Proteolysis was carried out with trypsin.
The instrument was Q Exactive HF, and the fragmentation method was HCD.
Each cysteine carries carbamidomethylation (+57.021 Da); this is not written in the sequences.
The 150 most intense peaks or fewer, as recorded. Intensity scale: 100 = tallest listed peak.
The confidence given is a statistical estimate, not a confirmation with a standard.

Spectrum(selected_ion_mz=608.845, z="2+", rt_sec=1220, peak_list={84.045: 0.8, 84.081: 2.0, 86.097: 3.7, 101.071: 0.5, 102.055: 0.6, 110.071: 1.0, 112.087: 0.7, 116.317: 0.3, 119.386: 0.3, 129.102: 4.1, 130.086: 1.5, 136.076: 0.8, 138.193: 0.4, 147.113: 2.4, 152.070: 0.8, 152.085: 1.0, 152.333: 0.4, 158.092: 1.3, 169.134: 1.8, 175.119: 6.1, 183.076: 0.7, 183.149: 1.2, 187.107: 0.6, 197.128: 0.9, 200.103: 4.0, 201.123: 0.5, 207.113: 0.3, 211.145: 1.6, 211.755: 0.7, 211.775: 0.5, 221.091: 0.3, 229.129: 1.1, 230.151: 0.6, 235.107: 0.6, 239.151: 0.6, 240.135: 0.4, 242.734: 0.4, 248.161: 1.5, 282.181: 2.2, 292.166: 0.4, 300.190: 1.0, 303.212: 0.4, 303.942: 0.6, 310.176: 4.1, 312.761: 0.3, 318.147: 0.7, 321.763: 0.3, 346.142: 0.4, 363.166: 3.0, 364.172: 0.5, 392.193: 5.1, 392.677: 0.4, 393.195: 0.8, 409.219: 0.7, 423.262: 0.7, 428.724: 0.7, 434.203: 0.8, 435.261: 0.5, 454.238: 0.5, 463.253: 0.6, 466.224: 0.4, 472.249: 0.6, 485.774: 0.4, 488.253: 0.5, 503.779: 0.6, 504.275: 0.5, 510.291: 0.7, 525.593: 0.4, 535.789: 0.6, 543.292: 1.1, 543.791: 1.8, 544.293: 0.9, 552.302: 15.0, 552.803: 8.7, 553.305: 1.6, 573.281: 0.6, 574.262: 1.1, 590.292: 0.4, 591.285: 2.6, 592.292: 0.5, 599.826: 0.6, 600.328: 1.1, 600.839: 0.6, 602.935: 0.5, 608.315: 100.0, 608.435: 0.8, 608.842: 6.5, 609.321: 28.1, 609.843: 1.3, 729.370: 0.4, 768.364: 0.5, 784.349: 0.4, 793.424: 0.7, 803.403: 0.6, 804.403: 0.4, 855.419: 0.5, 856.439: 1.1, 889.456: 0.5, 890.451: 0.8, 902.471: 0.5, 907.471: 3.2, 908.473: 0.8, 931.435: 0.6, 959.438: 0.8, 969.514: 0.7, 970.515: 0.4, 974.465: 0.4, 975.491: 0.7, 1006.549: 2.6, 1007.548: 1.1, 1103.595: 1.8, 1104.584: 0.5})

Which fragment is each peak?
147.113  y1 +K
248.161  y2 +T
793.424  y6
907.471  y7 +N
454.238  y7++
1006.549  y8 +V
503.779  y8++
1103.595  y9 +P
552.302  y9++
211.145  b2 +IP
969.514  b8
535.789  b9++ +T
129.102  y1-H2O
130.086  y1-NH3
230.151  y2-H2O
889.456  y7-H2O
890.451  y7-NH3
543.292  y9-H2O++
543.791  y9-NH3++
183.149  a2
599.826  parent-H2O++
600.328  parent-NH3++
608.842  parent++
84.045  imm Q-NH3
84.081  imm K-NH3
86.097  imm L/I
101.071  imm Q
112.087  imm R-NH3
544.293  y9-NH3++ iso1
552.803  y9++ iso1
553.305  y9++ iso2
908.473  y7 iso1
970.515  b8 iso1
1007.548  y8 iso1

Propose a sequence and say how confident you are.
IPVNNRFQTK (prob. 99%)

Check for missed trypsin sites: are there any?
The number of missed sites is 1: after R6.